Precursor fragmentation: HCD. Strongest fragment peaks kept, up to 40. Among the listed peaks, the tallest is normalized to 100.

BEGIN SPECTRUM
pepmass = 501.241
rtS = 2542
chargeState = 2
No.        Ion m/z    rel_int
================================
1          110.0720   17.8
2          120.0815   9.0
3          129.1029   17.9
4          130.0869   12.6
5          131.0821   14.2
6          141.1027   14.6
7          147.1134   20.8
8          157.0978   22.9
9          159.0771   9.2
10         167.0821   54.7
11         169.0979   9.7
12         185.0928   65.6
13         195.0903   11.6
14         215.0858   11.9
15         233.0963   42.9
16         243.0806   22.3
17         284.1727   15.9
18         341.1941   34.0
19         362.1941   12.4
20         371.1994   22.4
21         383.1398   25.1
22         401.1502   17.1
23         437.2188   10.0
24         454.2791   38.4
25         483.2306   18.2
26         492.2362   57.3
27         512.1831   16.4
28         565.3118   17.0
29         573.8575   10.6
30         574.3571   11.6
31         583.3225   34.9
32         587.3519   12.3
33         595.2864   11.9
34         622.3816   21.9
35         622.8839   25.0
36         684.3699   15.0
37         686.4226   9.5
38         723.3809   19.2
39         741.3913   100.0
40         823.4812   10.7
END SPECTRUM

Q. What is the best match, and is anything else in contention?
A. EMGTELGHK
Estimated confidence: 99%

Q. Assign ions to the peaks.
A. 147.1134 -> y1; 284.1727 -> y2; 341.1941 -> y3; 454.2791 -> y4; 583.3225 -> y5; 684.3699 -> y6; 741.3913 -> y7; 371.1994 -> y7 2+; 129.1029 -> y1-H2O; 130.0869 -> y1-NH3; 565.3118 -> y5-H2O; 723.3809 -> y7-H2O; 362.1941 -> y7-H2O 2+; 243.0806 -> b2-H2O; 401.1502 -> b4-H2O; 233.0963 -> a2; 492.2362 -> p-H2O 2+; 131.0821 -> internal GT-CO; 159.0771 -> internal GT; 195.0903 -> internal GH; 437.2188 -> internal ELGH; 110.0720 -> imm(H)

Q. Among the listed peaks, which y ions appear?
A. y1, y2, y3, y4, y5, y6 and y7.

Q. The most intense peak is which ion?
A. m/z 741.3913 represents y7, namely the last 7 residues (GTELGHK), charge 1+.